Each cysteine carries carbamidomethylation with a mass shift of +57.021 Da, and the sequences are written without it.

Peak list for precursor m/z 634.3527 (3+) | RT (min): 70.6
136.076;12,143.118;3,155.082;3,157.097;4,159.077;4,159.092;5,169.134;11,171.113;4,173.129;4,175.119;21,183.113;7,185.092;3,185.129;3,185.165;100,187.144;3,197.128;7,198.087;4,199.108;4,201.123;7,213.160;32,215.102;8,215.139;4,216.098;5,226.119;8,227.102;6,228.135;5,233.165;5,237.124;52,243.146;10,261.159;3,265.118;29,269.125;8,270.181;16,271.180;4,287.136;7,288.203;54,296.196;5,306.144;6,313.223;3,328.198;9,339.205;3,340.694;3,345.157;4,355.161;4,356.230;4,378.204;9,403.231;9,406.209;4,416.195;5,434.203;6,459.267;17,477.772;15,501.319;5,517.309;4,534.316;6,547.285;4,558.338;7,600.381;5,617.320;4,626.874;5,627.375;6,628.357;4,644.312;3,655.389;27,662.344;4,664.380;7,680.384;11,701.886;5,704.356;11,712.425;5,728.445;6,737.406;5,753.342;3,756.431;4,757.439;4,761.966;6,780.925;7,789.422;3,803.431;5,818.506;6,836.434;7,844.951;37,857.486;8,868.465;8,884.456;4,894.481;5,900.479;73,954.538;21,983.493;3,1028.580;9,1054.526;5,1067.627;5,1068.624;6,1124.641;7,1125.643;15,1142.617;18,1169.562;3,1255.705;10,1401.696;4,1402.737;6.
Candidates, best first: {"LVGASAFLNKPVSVDDLR": "99%"}
Modifications: none; Calculated monoisotopic mass: 1900.0418 Da; Mass error: -2.9 ppm; Share of listed intensity explained: 52%; Backbone bonds with an ion: 16 of 17; Organism: Myxococcus xanthus; Precursor neutral mass: 1900.036 Da
Marked peaks: 175.119 [y1] | 288.203 [y2] | 403.231 [y3] | 617.320 [y5] | 704.356 [y6] | 803.431 [y7] | 900.479 [y8] | 1028.580 [y9] | 1142.617 [y10] | 1255.705 [y11] | 628.357 [y11²⁺] | 701.886 [y12²⁺] | 737.406 [y13²⁺] | 780.925 [y14²⁺] | 844.951 [y16²⁺] | 894.481 [y17²⁺] | 213.160 [b2] | 270.181 [b3] | 271.180 [y2-NH3] | 836.434 [y16-NH3²⁺] | 185.165 [a2] | 157.097 [int. VG] | 159.077 [int. AS] | 169.134 [int. PV-CO] | 197.128 [int. PV] | 198.087 [int. GAS-H2O] | 215.102 [int. VD] | 216.098 [int. GAS] | 228.135 [int. LN] | 233.165 [int. FL-CO] | 243.146 [int. NK] | 261.159 [int. FL] | 287.136 [int. GASA] | 306.144 [int. SAF] | 356.230 [int. LNK]
Another precursor seems to contribute: TYLVGIKGPLTTPVGGGIR (3+, m/z 633.71): 265.118 [b2] | 378.204 [b3] | 459.267 [y5] | 558.338 [y6] | 655.389 [y7] | 756.431 [y8] | 857.486 [y9] | 1067.627 [y11] | 1124.641 [y12]

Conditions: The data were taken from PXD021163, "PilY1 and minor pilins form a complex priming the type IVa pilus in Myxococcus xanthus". The sample under study is from Myxococcus xanthus DK 1622. Sample conditions: strain: DK1622 derivative. The digestion used trypsin. Mass spectrometer: Q Exactive.